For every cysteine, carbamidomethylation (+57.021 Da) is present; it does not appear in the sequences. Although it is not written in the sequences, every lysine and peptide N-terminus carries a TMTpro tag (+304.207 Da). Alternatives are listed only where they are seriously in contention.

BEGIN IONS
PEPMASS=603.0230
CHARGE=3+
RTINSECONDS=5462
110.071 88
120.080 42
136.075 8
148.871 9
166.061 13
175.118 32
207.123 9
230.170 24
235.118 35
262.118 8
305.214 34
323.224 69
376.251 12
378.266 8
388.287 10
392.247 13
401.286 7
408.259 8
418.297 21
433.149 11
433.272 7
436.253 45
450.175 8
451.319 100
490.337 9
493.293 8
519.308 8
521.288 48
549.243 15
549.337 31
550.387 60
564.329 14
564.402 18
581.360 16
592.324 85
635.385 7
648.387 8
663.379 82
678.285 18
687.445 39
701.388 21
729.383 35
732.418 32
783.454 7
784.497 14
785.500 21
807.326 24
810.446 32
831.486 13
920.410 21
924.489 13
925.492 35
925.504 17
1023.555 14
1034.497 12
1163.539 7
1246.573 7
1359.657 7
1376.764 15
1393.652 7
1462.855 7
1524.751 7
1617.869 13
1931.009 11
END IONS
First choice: MLNFNVPHVK
Estimated confidence: high, 99%
Other candidates: none
Mods: only the fixed ones
Elemental formula: C71[13C]14H137N17[15N]4O19S
Theoretical neutral mass: 1806.0471 Da
Precursor error: +0.0 ppm
Intensity explained: 42%
Bonds covered: 9 of 9
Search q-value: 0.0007
Source protein: Sec1 family domain-containing protein 1 (Scfd1, Q8BRF7)
Species: Mus musculus
Measured neutral mass: 1806.047 Da
Residues the ladder does not order: none
Annotation: 451.32: y1, 550.39: y2, 687.45: y3, 784.50: y4, 436.25: b1, 549.34: b2, 663.38: b3, 810.45: b4, 924.49: b5, 1023.56: b6, 564.33: y7-NH3²⁺, 408.26: a1, 635.39: a3, 110.07: immonium H, 120.08: immonium F, 305.21: cleaved tag

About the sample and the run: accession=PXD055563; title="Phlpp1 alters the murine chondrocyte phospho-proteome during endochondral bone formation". The analysed material came from Mus musculus. The sample: material: chondrocytes; extract: total protein (unenriched); fraction: 11. Proteins were cut into peptides with trypsin. Instrument | Orbitrap Fusion Lumos.